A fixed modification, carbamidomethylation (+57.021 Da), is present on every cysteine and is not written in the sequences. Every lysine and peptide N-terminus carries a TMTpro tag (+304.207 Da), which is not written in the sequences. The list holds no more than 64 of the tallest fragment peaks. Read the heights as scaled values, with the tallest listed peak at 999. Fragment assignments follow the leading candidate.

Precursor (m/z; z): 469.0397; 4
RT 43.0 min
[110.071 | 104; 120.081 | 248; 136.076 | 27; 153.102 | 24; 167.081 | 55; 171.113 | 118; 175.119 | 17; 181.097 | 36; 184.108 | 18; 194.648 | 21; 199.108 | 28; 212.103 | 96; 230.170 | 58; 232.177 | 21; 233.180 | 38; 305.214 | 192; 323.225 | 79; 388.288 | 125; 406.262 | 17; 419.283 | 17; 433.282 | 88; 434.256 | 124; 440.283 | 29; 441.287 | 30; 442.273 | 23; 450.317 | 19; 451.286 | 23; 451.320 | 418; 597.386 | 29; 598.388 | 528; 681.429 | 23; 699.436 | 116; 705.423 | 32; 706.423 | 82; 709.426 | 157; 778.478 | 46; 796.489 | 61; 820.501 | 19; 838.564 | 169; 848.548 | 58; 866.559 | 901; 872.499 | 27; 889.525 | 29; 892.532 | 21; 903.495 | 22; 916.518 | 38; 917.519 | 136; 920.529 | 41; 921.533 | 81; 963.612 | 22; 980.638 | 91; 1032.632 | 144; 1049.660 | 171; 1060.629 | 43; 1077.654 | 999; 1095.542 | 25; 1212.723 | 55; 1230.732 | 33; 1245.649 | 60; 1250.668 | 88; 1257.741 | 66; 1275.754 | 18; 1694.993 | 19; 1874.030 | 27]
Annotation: 120.08 -> imm F | 171.11 -> int. PT-CO | 181.10 -> int. PT-H2O | 184.11 -> int. PN-CO | 199.11 -> int. PT | 212.10 -> int. PN | 305.21 -> whole tag | 406.26 -> a1 | 434.26 -> b1 | 451.32 -> y1 | 598.39 -> y2 | 681.43 -> y3-H2O | 699.44 -> y3 | 778.48 -> y4-H2O | 796.49 -> y4 | 838.56 -> a2 | 848.55 -> b2-H2O | 866.56 -> b2 | 963.61 -> b3 | 1049.66 -> a4 | 1060.63 -> b4-NH3 | 1077.65 -> b4 | 1257.74 -> b6-H2O | 1275.75 -> b6
Call: EKPNPTFK
Probability correct: 99%
Competing matches: nothing close
Mods: only the fixed ones
Formula: C68[13C]21H144N14[15N]6O22
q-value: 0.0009
Source protein: Phosphatidylinositol 4-phosphate 5-kinase type-1 beta (Pip5k1b, Q5CZZ9)
Position in protein: 219-226
Taxon: Rattus norvegicus

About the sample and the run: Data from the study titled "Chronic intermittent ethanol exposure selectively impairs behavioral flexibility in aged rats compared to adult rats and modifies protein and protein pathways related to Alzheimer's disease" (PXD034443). The biological material was derived from Rattus norvegicus. The sample: material: hippocampus; time: aged (70 weeks old at start); tmt mix: ethanol gavage and water gavage rats; fraction: 12. Proteins were digested with trypsin. These spectra were measured on Q Exactive HF.